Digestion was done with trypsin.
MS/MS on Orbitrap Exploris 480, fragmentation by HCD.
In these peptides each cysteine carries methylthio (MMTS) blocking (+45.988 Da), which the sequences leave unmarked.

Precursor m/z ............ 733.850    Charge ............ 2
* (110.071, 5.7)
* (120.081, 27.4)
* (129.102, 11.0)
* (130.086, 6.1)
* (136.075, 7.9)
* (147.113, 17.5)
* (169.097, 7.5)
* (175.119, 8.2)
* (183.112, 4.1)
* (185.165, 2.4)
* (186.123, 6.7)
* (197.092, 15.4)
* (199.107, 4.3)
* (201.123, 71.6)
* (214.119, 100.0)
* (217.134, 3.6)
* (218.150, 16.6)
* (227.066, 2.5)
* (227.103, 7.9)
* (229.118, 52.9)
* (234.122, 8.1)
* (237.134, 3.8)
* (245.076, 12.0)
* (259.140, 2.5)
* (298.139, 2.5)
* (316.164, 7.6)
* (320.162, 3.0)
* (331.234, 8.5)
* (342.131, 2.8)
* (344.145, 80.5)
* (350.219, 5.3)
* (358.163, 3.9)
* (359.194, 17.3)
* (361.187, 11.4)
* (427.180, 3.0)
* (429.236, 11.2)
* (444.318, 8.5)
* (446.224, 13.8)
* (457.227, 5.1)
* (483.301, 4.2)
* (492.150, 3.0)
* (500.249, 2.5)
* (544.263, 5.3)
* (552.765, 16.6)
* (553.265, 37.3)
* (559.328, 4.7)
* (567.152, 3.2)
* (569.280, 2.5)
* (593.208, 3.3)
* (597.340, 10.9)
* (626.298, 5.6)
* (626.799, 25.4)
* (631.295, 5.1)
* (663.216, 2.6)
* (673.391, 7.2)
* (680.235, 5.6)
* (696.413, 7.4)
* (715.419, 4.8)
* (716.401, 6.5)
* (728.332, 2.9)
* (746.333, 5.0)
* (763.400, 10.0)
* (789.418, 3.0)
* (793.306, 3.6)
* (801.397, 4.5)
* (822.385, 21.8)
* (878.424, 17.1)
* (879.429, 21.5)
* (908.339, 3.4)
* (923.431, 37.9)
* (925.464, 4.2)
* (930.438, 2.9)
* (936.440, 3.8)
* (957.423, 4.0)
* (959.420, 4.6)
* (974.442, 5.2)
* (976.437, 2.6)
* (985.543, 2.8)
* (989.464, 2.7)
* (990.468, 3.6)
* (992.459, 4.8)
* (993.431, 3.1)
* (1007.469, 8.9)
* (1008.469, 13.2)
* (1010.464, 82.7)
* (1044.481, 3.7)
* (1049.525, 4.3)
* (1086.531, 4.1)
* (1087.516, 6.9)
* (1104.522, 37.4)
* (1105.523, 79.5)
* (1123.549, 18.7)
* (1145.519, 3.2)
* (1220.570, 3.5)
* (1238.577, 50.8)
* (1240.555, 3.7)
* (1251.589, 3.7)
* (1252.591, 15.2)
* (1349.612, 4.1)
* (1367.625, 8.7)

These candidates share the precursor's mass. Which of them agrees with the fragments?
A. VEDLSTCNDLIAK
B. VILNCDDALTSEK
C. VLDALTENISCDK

Answer: A

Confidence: almost certain
Explained peaks:
1010.464  y9
344.145  b3
201.123  a2
229.118  b2
1238.577  y11
923.431  y8
822.385  y7
1123.549  y10
147.113  y1
218.150  y2
245.076  internal-ED
429.236  a4
129.102  y1-H2O
1367.625  y12
331.234  y3
444.318  y4
673.391  y6
130.086  y1-NH3
544.263  b5
457.227  b4
992.459  y9-H2O
1349.612  y12-H2O
358.163  internal-EDL
1220.570  y11-H2O
993.431  y9-NH3
227.066  internal-ED-H2O